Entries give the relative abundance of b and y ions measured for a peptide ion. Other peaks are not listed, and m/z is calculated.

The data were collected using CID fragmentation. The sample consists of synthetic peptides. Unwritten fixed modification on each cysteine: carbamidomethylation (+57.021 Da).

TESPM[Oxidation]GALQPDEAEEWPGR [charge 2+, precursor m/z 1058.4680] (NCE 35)
1185.517 = 100 (y10)
899.907 = 53 (y16^2+)
943.423 = 37 (y17^2+)
931.419 = 35 (b9)
1313.576 = 20 (y11)
1426.660 = 14 (y12)
1787.743 = 11 (b16)
803.360 = 10 (b8)
515.273 = 9 (y4)
329.193 = 8 (y3)
973.437 = 6 (y8)
1601.664 = 6 (b15)
844.395 = 6 (y7)
644.315 = 5 (y5)
1554.718 = 5 (y14)
773.358 = 4 (y6)
690.276 = 3 (b7)
1497.697 = 3 (y13)
1028.472 = 3 (b10)
1272.541 = 2 (b12)
1343.578 = 2 (b13)
1472.621 = 2 (b14)
1143.499 = 2 (b11)
1088.464 = 2 (y9)
562.218 = 1 (b5)
851.380 = 1 (y15^2+)
619.239 = 1 (b6)
1941.817 = 1 (b18)
749.352 = 1 (y13^2+)
1798.807 = 1 (y16)
1701.754 = 1 (y15)
777.863 = 1 (y14^2+)
1884.796 = 1 (b17)
1885.839 = 1 (y17)
415.182 = 1 (b4)
657.291 = 1 (y11^2+)
1007.944 = 1 (y18^2+)
593.262 = 1 (y10^2+)

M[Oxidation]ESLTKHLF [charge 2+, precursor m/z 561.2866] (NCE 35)
544.324 = 100 (y4)
423.248 = 28 (y7^2+)
279.170 = 23 (y2)
416.229 = 22 (y3)
845.488 = 16 (y7)
277.085 = 13 (b2)
645.372 = 10 (y5)
478.747 = 7 (b8^2+)
166.086 = 5 (y1)
323.190 = 4 (y5^2+)
758.456 = 4 (y6)
477.201 = 4 (b4)
364.117 = 3 (b3)
706.344 = 3 (b6)
578.249 = 2 (b5)
843.403 = 1 (b7)
956.487 = 1 (b8)
974.531 = 1 (y8)

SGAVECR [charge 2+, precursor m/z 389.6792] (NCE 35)
464.192 = 100 (y3)
563.261 = 56 (y4)
216.098 = 39 (b3)
315.166 = 34 (b4)
634.298 = 19 (y5)
317.652 = 17 (y5^2+)
145.061 = 15 (b2)
335.150 = 14 (y2)
444.209 = 6 (b5)
346.163 = 4 (y6^2+)
282.134 = 3 (y4^2+)
175.119 = 3 (y1)
691.319 = 2 (y6)
604.240 = 1 (b6)

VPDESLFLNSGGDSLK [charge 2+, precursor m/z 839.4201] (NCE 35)
1037.526 = 100 (y10)
789.886 = 71 (y15^2+)
890.458 = 69 (y9)
777.374 = 67 (y8)
1237.642 = 30 (y12)
1150.610 = 28 (y11)
663.331 = 27 (y7)
1481.712 = 16 (y14)
901.467 = 15 (b8)
788.383 = 14 (b7)
641.314 = 13 (b6)
576.299 = 13 (y6)
1331.611 = 11 (b13)
1366.685 = 9 (y13)
1015.509 = 8 (b9)
347.229 = 7 (y3)
441.198 = 7 (b4)
528.230 = 5 (b5)
1531.728 = 5 (b15)
519.267 = 4 (y10^2+)
519.277 = 4 (y5)
1102.542 = 3 (b10)
1418.643 = 3 (b14)
312.155 = 3 (b3)
462.256 = 2 (y4)
1578.765 = 2 (y15)
1159.563 = 2 (b11)
741.360 = 2 (y14^2+)
1216.584 = 1 (b12)
683.846 = 1 (y13^2+)
575.809 = 1 (y11^2+)
260.197 = 1 (y2)
619.325 = 1 (y12^2+)
389.190 = 1 (y8^2+)

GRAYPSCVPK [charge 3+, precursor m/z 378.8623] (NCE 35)
448.230 = 100 (b4)
316.661 = 65 (b6^2+)
503.265 = 53 (y4)
344.178 = 40 (y6^2+)
244.166 = 35 (y2)
343.234 = 28 (y3)
273.145 = 26 (b5^2+)
494.737 = 19 (b9^2+)
396.677 = 18 (b7^2+)
143.087 = 17 (b3^2+)
147.113 = 17 (y1)
446.211 = 17 (b8^2+)
285.167 = 16 (b3)
590.297 = 13 (y5)
687.349 = 7 (y6)
252.136 = 7 (y4^2+)
224.619 = 7 (b4^2+)
172.121 = 6 (y3^2+)
214.130 = 4 (b2)
632.315 = 3 (b6)
461.229 = 2 (y8^2+)
539.279 = 2 (y9^2+)
545.283 = 2 (b5)
891.414 = 1 (b8)
425.710 = 1 (y7^2+)
792.346 = 1 (b7)

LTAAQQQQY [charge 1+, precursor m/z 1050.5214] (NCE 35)
869.448 = 100 (b8)
741.389 = 58 (b7)
613.330 = 34 (b6)
836.390 = 28 (y7)
765.353 = 19 (y6)
566.257 = 17 (y4)
694.315 = 16 (y5)
485.272 = 10 (b5)
438.198 = 5 (y3)
937.437 = 2 (y8)
357.213 = 2 (b4)
310.140 = 1 (y2)

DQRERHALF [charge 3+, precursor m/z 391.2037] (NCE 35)
447.220 = 100 (b7^2+)
503.762 = 86 (b8^2+)
166.086 = 43 (y1)
279.170 = 5 (y2)
529.237 = 2 (b4)
343.172 = 2 (b5^2+)
464.759 = 2 (y7^2+)
322.187 = 2 (y5^2+)
487.266 = 1 (y4)
244.093 = 1 (b2)
244.137 = 1 (y4^2+)
685.338 = 1 (b5)
400.194 = 1 (b3)
643.367 = 1 (y5)
200.601 = 1 (b3^2+)
265.122 = 1 (b4^2+)
893.434 = 1 (b7)
772.410 = 1 (y6)
822.397 = 1 (b6)

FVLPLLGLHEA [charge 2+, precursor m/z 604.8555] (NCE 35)
849.483 = 100 (y8)
481.787 = 96 (y9^2+)
526.262 = 59 (y5)
219.098 = 37 (y2)
683.449 = 32 (b6)
247.144 = 28 (b2)
853.555 = 26 (b8)
360.228 = 25 (b3)
356.156 = 23 (y3)
962.567 = 22 (y9)
990.614 = 16 (b9)
639.346 = 10 (y6)
495.810 = 4 (b9^2+)
560.332 = 2 (b10^2+)

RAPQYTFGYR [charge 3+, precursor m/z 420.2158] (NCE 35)
359.188 = 100 (b6^2+)
395.204 = 91 (y3)
542.272 = 89 (y4)
453.257 = 40 (b4)
322.164 = 35 (y5^2+)
643.320 = 26 (y5)
616.320 = 24 (b5)
271.640 = 22 (y4^2+)
432.722 = 20 (b7^2+)
308.664 = 16 (b5^2+)
403.695 = 14 (y6^2+)
227.132 = 12 (b4^2+)
461.233 = 12 (b8^2+)
717.368 = 11 (b6)
338.182 = 7 (y2)
806.383 = 7 (y6)
228.146 = 5 (b2)
175.119 = 4 (y1)
516.251 = 4 (y8^2+)
325.198 = 2 (b3)
467.725 = 2 (y7^2+)
551.769 = 1 (y9^2+)
163.103 = 1 (b3^2+)
198.106 = 1 (y3^2+)
864.436 = 1 (b7)
1031.495 = 1 (y8)

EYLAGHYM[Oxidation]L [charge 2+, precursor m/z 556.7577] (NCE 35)
491.210 = 100 (b8^2+)
636.281 = 84 (y5)
707.318 = 54 (y6)
410.705 = 34 (y7^2+)
477.234 = 33 (b4)
534.256 = 30 (b5)
820.402 = 20 (y7)
442.201 = 13 (y3)
981.413 = 11 (b8)
279.137 = 10 (y2)
293.113 = 10 (b2)
406.197 = 10 (b3)
579.260 = 7 (y4)
354.163 = 6 (y6^2+)
417.693 = 4 (b7^2+)
834.378 = 3 (b7)
671.315 = 3 (b6)
983.466 = 1 (y8)
336.161 = 1 (b6^2+)
290.133 = 1 (y4^2+)